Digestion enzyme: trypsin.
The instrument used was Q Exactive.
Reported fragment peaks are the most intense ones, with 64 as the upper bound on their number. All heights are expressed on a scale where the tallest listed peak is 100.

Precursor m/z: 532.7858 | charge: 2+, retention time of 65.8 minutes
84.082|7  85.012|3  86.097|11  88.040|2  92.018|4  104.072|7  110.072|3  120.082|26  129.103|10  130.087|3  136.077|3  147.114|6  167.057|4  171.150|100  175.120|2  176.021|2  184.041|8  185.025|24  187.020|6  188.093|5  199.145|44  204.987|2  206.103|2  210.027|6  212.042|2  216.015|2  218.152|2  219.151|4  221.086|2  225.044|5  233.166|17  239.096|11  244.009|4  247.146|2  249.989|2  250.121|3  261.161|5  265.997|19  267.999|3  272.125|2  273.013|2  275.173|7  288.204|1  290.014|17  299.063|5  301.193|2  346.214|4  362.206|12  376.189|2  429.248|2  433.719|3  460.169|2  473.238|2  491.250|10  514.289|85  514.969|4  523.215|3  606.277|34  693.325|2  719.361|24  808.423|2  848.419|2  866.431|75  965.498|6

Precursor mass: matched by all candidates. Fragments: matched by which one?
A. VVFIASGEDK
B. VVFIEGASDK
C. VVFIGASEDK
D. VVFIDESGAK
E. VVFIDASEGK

Choice D (VVFIDESGAK). b and y ions matched to peaks: 8 for A, 8 for B, 8 for C, 12 for D and 9 for E.

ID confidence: confident
Peak assignments: 147.11 (y1); 218.15 (y2); 275.17 (y3); 362.21 (y4); 491.25 (y5); 606.28 (y6); 719.36 (y7); 866.43 (y8); 433.72 (y8^2); 965.50 (y9); 199.15 (b2); 346.21 (b3); 129.10 (y1-H2O); 130.09 (y1-NH3); 473.24 (y5-H2O); 848.42 (y8-H2O); 171.15 (a2); 219.15 (internal VF-CO); 233.17 (internal FI-CO); 247.15 (internal VF); 261.16 (internal FI); 376.19 (internal FID); 84.08 (imm. K-NH3); 86.10 (imm. L/I); 88.04 (imm. D); 120.08 (imm. F)